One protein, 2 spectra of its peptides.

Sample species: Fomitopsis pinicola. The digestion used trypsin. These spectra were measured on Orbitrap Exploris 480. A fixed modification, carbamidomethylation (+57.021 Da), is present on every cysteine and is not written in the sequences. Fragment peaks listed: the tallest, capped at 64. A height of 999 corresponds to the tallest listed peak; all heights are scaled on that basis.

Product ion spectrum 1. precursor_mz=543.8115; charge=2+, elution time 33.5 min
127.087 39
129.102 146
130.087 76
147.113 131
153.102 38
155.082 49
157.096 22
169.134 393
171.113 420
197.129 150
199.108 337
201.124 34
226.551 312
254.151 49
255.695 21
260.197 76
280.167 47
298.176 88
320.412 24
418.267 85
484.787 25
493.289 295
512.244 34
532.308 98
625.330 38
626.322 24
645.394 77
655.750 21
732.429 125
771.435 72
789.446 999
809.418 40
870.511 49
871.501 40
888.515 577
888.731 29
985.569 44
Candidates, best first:
1) TPVGSLNGTLK 99%
Assigned peaks: [(789.446, "y_8"), (888.515, "y_9"), (171.113, "a_2"), (169.134, "internal-PV-CO"), (199.108, "b_2"), (493.289, "y_10²⁺"), (197.129, "internal-PV"), (129.102, "y_1-H2O"), (147.113, "y_1"), (732.429, "y_7"), (532.308, "y_5"), (298.176, "b_3"), (418.267, "y_4"), (645.394, "y_6"), (130.087, "y_1-NH3"), (260.197, "y_2"), (771.435, "y_8-H2O"), (254.151, "internal-PVG"), (870.511, "y_9-H2O"), (280.167, "b_3-H2O"), (985.569, "y_10"), (809.418, "b_9-H2O"), (201.124, "internal-SL"), (157.096, "internal-VG")]

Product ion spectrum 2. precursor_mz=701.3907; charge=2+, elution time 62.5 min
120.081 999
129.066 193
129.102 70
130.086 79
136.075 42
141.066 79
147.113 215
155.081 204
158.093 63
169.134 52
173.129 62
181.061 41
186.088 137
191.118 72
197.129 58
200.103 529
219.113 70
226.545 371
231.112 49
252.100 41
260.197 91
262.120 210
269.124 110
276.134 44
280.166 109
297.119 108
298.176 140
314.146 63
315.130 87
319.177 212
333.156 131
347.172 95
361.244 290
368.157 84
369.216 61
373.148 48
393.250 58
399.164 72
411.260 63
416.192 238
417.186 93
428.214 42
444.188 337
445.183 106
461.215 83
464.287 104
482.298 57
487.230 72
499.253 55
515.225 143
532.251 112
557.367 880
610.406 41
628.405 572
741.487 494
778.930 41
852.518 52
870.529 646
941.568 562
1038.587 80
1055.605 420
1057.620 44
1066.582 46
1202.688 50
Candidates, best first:
1) AGAFNAEIAPVTIK 99%
Assigned peaks: [(120.081, "imm. F"), (557.367, "y_5"), (870.529, "y_8"), (628.405, "y_6"), (941.568, "y_9"), (200.103, "b_3"), (741.487, "y_7"), (1055.605, "y_10"), (444.188, "b_5-NH3"), (361.244, "y_3"), (147.113, "y_1"), (319.177, "a_4"), (262.120, "internal-FN"), (129.066, "b_2"), (515.225, "b_6-NH3"), (298.176, "internal-PVT"), (186.088, "internal-NA"), (333.156, "internal-AFN"), (532.251, "b_6"), (280.166, "internal-PVT-H2O"), (297.119, "internal-NAE-H2O"), (347.172, "b_4"), (260.197, "y_2"), (315.130, "internal-NAE"), (461.215, "b_5"), (1038.587, "y_10-NH3"), (130.086, "y_1-NH3"), (191.118, "internal-AF-CO"), (219.113, "internal-AF"), (129.102, "y_1-H2O"), (158.093, "internal-NA-CO"), (411.260, "internal-PVTI"), (369.216, "internal-APVT"), (197.129, "internal-PV"), (169.134, "internal-PV-CO"), (852.518, "y_8-H2O"), (1202.688, "y_11"), (276.134, "internal-GAF"), (428.214, "internal-NAEI")]

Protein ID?
acetyl-CoA C-acetyltransferase (FOMPIDRAFT_1025840, S8DPX5, Fomitopsis schrenkii).

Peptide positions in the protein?
TPVGSLNGTLK (40-50), AGAFNAEIAPVTIK (218-231).

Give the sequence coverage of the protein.
covered=25; length=415 residues; coverage=6%